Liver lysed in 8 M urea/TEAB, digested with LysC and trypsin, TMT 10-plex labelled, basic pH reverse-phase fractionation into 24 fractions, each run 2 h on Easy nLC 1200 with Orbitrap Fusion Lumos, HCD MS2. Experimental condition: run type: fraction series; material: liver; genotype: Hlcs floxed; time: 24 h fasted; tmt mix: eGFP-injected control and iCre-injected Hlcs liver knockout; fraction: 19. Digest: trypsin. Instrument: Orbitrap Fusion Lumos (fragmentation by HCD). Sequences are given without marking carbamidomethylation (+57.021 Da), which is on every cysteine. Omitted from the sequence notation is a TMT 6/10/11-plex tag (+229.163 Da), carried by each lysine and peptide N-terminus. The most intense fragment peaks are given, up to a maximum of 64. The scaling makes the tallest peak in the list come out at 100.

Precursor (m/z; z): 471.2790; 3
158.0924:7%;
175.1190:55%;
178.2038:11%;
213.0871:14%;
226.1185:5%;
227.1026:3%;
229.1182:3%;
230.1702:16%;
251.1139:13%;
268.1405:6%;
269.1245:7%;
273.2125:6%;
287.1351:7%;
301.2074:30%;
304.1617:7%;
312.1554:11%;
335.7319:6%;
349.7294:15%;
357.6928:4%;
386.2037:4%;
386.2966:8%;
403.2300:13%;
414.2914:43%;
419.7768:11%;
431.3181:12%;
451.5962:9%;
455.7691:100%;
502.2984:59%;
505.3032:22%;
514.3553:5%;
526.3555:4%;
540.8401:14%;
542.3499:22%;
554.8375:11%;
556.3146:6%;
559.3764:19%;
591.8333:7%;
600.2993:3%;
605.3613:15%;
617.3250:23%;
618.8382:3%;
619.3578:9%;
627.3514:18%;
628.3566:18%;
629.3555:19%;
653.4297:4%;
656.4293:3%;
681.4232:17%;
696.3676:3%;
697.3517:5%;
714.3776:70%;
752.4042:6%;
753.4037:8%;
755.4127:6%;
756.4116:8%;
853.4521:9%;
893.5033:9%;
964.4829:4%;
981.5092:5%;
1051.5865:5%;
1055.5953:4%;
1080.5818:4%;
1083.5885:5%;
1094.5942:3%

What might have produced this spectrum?
1. ALQRPDVVER (prob. 0.99)

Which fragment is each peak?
{"158.0924": "y1-NH3+", "175.1190": "y1+", "213.0871": "int PD", "229.1182": "int VE", "230.1702": "tag ion", "273.2125": "a1+", "287.1351": "y2-NH3+", "301.2074": "b1+", "304.1617": "y2+", "312.1554": "int PDV", "349.7294": "b4++", "357.6928": "y6++", "386.2037": "y3-NH3+", "386.2966": "a2+", "403.2300": "y3+", "414.2914": "b2+", "455.7691": "b6++", "502.2984": "y4+", "505.3032": "b7++", "514.3553": "a3+", "542.3499": "b3+", "554.8375": "b8++", "556.3146": "y9++", "600.2993": "y5-NH3+", "617.3250": "y5+", "619.3578": "b9++", "681.4232": "b4-NH3+", "696.3676": "y6-H2O+", "697.3517": "y6-NH3+", "714.3776": "y6+", "853.4521": "y7-NH3+", "893.5033": "b6-NH3+", "981.5092": "y8-NH3+", "1094.5942": "y9-NH3+"}